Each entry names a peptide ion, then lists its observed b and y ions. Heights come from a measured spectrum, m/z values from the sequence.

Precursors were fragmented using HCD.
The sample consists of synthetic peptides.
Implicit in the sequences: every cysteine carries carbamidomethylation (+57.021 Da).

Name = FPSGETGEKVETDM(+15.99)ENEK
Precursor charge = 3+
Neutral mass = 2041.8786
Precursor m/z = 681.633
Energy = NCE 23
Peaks
147.113: 6 "y1"
245.128: 28 "b2"
332.160: 8 "b3"
390.198: 2 "y3"
516.753: 15 "b10^2"
518.225: 8 "b5"
519.241: 3 "y4"
555.735: 7 "y9^2"
581.275: 15 "b11^2"
619.782: 3 "y10^2"
631.799: 3 "b12^2"
666.276: 11 "y5"
676.294: 59 "b7"
689.312: 13 "b13^2"
712.814: 6 "y12^2"
763.338: 15 "y13^2"
781.303: 3 "y6"
805.336: 7 "b8"
827.351: 2 "b15^2"
827.859: 10 "y14^2"
856.370: 24 "y15^2"
882.351: 18 "y7"
884.373: 3 "b16^2"
899.886: 100 "y16^2"
933.431: 7 "b9"
948.412: 25 "y17^2"
1011.394: 17 "y8"
1110.462: 2 "y9"

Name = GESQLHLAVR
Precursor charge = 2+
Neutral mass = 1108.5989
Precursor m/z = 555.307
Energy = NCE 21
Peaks
175.119: 19 "y1"
187.071: 11 "b2"
274.103: 3 "b3"
274.187: 9 "y2"
345.224: 25 "y3"
402.162: 7 "b4"
418.759: 11 "y7^2"
458.309: 29 "y4"
462.275: 100 "y8^2"
515.246: 17 "b5"
526.796: 4 "y9^2"
595.367: 60 "y5"
652.305: 16 "b6"
708.452: 29 "y6"
765.389: 19 "b7"
836.426: 7 "b8"
923.542: 10 "y8"
935.495: 15 "b9"

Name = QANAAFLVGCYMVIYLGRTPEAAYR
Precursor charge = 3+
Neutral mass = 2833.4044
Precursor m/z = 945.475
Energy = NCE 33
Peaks
175.119: 24 "y1"
200.103: 17 "b2"
314.146: 11 "b3"
385.183: 8 "b4"
409.219: 4 "y3"
456.220: 5 "b5"
480.257: 19 "y4"
603.289: 5 "b6"
705.380: 6 "y12^2"
706.352: 8 "y6"
754.915: 4 "y13^2"
807.400: 6 "y7"
820.435: 5 "y14^2"
901.967: 7 "y15^2"
981.982: 13 "y16^2"
1010.493: 100 "y17^2"
1060.027: 71 "y18^2"
1116.569: 70 "y19^2"
1190.103: 52 "y20^2"
1225.622: 45 "y21^2"
1261.140: 12 "y22^2"
1296.670: 4 "y11"
1318.162: 23 "y23^2"
1353.680: 4 "y24^2"

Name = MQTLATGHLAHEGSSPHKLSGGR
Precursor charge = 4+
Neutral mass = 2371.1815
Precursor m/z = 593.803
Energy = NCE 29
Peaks
260.106: 31 "b2"
289.162: 1 "y3"
309.190: 2 "y6^2"
361.154: 10 "b3"
376.194: 9 "y4"
377.720: 1 "y7^2"
420.705: 1 "b8^2"
426.246: 6 "y8^2"
450.229: 2 "y13^3"
474.238: 2 "b4"
489.278: 12 "y5"
511.602: 2 "y15^3"
541.789: 8 "y11^2"
545.275: 2 "b5"
557.289: 10 "y16^3"
576.296: 14 "y17^3"
581.295: 3 "b11^2"
606.310: 7 "y12^2"
609.978: 17 "y18^3"
617.373: 6 "y6"
628.644: 2 "b18^3"
633.658: 50 "y19^3"
666.339: 1 "b19^3"
671.352: 36 "y20^3"
674.327: 1 "b13^2"
674.839: 12 "y13^2"
705.035: 100 "y21^3"
710.358: 16 "y14^2"
747.721: 4 "y22^3"
754.432: 2 "y7"
766.900: 8 "y15^2"
835.430: 4 "y16^2"
851.485: 3 "y8"
863.940: 5 "y17^2"
914.464: 6 "y18^2"
949.983: 12 "y19^2"
1006.525: 2 "y20^2"
1025.549: 1 "y10"
1082.570: 2 "y11"
1211.613: 1 "y12"
1348.672: 1 "y13"

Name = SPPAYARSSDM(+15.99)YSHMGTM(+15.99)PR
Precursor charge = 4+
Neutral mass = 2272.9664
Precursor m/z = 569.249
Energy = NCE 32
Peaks
175.119: 5 "y1"
185.092: 29 "b2"
272.172: 9 "y2"
282.145: 1 "b3"
423.191: 8 "y7^2"
466.707: 2 "y8^2"
520.255: 2 "y4"
548.239: 7 "y9^2"
577.276: 22 "y5"
590.259: 1 "b11^2"
621.757: 4 "y10^2"
641.271: 5 "y16^3"
664.950: 10 "y17^3"
697.301: 100 "y18^3"
708.317: 20 "y6"
845.376: 6 "y7"

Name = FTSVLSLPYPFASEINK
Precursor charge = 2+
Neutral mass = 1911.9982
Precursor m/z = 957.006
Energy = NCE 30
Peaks
147.113: 7 "y1"
249.123: 9 "b2"
261.156: 8 "y2"
336.155: 4 "b3"
374.240: 4 "y3"
435.224: 6 "b4"
503.282: 7 "y4"
548.308: 4 "b5"
590.314: 8 "y5"
661.352: 7 "y6"
905.473: 43 "y8"
1068.536: 6 "y9"
1165.589: 100 "y10"
1278.673: 16 "y11"
1365.705: 21 "y12"
1478.789: 10 "y13"

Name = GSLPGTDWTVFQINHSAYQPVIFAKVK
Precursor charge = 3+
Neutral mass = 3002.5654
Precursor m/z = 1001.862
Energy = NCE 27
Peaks
147.113: 32 "y1"
246.181: 20 "y2"
258.145: 17 "b3"
374.276: 12 "y3"
445.313: 13 "y4"
592.382: 20 "y5"
705.466: 24 "y6"
901.587: 100 "y8"
922.015: 19 "y16^2"
995.549: 27 "y17^2"
1029.646: 11 "y9"
1045.083: 15 "y18^2"
1095.607: 40 "y19^2"
1188.647: 37 "y20^2"
1192.709: 22 "y10"
1246.160: 18 "y21^2"
1263.746: 22 "y11"
1325.195: 30 "y23^2"
1373.721: 73 "y24^2"
1487.837: 12 "y13"

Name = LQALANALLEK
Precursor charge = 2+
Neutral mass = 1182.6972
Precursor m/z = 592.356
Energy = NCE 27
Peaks
147.113: 3 "y1"
242.150: 56 "b2"
276.155: 3 "y2"
313.187: 27 "b3"
389.239: 5 "y3"
426.271: 3 "b4"
436.266: 1 "y8^2"
497.308: 1 "b5"
502.324: 3 "y4"
535.814: 4 "y10^2"
573.361: 3 "y5"
682.388: 1 "b7"
687.404: 13 "y6"
758.441: 30 "y7"
795.472: 1 "b8"
871.525: 26 "y8"
908.556: 1 "b9"
942.562: 100 "y9"
1070.620: 2 "y10"

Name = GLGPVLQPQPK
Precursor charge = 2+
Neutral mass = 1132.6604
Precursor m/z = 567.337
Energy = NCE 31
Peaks
147.113: 36 "y1"
171.113: 29 "b2"
228.134: 16 "b3"
244.166: 64 "y2"
299.171: 5 "y5^2"
325.187: 7 "b4"
424.255: 11 "b5"
453.774: 74 "y8^2"
469.277: 100 "y4"
482.285: 48 "y9^2"
537.340: 8 "b6"
538.827: 5 "y10^2"
597.336: 31 "y5"
710.420: 76 "y6"
809.488: 24 "y7"
906.541: 21 "y8"
963.562: 32 "y9"

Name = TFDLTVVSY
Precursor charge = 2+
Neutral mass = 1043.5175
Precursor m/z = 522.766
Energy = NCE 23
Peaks
182.081: 100 "y1"
249.123: 7 "b2"
269.113: 99 "y2"
368.182: 15 "y3"
467.250: 5 "y4"
477.234: 5 "b4"
578.282: 5 "b5"
677.350: 18 "b6"
776.419: 17 "b7"

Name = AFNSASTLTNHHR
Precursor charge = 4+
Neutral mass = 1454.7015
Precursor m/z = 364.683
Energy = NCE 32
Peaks
175.119: 83 "y1"
219.113: 33 "b2"
282.143: 11 "y4^2"
312.178: 59 "y2"
332.667: 29 "y5^2"
333.156: 15 "b3"
389.209: 31 "y6^2"
420.188: 10 "b4"
449.237: 44 "y3"
483.249: 12 "y8^2"
563.280: 46 "y4"
664.327: 100 "y5"
777.411: 13 "y6"

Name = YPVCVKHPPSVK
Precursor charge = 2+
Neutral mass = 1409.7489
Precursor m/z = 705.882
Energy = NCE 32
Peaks
147.113: 7 "y1"
246.181: 3 "y2"
261.123: 28 "b2"
333.213: 4 "y3"
360.192: 8 "b3"
430.266: 13 "y4"
491.252: 2 "b8^2"
520.222: 8 "b4"
526.289: 10 "y9^2"
527.319: 100 "y5"
539.779: 3 "b9^2"
575.824: 11 "y10^2"
583.295: 3 "b10^2"
624.350: 57 "y11^2"
632.829: 7 "b11^2"
664.378: 21 "y6"
747.386: 7 "b6"
792.473: 13 "y7"
884.445: 3 "b7"
891.541: 13 "y8"
1051.572: 30 "y9"
1150.640: 17 "y10"
1247.693: 3 "y11"

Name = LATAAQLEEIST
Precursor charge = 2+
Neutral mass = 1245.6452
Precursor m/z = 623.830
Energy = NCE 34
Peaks
120.066: 73 "y1"
185.128: 50 "b2"
207.098: 100 "y2"
286.176: 19 "b3"
320.182: 3 "y3"
357.213: 11 "b4"
428.250: 14 "b5"
449.224: 3 "y4"
556.309: 30 "b6"
669.393: 18 "b7"
798.436: 14 "b8"
927.478: 17 "b9"

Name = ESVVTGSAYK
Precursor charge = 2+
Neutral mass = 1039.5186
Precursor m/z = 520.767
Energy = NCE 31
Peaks
147.113: 23 "y1"
217.082: 12 "b2"
310.176: 8 "y2"
316.150: 7 "b3"
363.195: 6 "y7^2"
381.213: 10 "y3"
468.245: 6 "y4"
525.267: 45 "y5"
626.314: 100 "y6"
725.383: 59 "y7"
824.451: 16 "y8"
911.483: 5 "y9"